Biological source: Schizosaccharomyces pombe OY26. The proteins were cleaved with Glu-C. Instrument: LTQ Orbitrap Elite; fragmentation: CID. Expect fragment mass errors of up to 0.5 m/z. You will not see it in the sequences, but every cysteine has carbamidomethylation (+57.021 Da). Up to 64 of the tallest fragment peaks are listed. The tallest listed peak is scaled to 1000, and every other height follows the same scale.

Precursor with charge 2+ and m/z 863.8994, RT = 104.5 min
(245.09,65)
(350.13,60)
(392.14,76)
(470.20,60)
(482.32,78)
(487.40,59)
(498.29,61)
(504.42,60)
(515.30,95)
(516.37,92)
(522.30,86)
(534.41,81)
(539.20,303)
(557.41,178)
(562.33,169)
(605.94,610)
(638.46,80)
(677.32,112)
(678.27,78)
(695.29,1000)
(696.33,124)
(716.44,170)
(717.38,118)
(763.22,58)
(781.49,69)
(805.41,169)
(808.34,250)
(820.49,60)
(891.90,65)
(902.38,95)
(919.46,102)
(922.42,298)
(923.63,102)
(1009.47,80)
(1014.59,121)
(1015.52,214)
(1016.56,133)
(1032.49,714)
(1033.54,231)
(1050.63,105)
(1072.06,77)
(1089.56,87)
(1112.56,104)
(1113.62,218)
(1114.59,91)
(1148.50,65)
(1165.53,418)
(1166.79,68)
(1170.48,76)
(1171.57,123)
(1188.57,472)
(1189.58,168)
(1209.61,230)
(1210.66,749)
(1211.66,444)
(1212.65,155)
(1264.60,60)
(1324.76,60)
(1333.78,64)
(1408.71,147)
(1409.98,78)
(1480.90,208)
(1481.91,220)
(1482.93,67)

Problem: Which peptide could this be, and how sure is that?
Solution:
1) FSDLVDQNIGVGYGNE 99%

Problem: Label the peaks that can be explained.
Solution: {"y4": 482.32, "y5": 539.20, "y6": 638.46, "y7": 695.29, "y8": 808.34, "y9": 922.42, "y10": 1050.63, "y11": 1165.53, "y12": 1264.60, "b3": 350.13, "b5": 562.33, "b6": 677.32, "b7": 805.41, "b8": 919.46, "b9": 1032.49, "b10": 1089.56, "b11": 1188.57, "b13": 1408.71, "y2-NH3": 245.09, "y11-NH3": 1148.50, "b8-NH3": 902.38, "b9-NH3": 1015.52, "b11-H2O": 1170.48, "b11-NH3": 1171.57, "y7 M+1": 696.33, "b9-NH3 M+1": 1016.56, "b9 M+1": 1033.54, "b11 M+1": 1189.58}

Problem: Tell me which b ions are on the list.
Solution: b3, b5, b6, b7, b8, b9, b10, b11 and b13.

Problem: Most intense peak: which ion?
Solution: Peak m/z 695.29 -> y7: the last 7 residues (GVGYGNE), charge 1+.

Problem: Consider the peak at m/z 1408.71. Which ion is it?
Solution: The signal at m/z 1408.71 is annotated b13: the first 13 residues (FSDLVDQNIGVGY), charge 1+.

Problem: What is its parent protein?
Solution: Ceramide very long chain fatty acid hydroxylase scs7 (scs7, O13846), residues 74 to 89.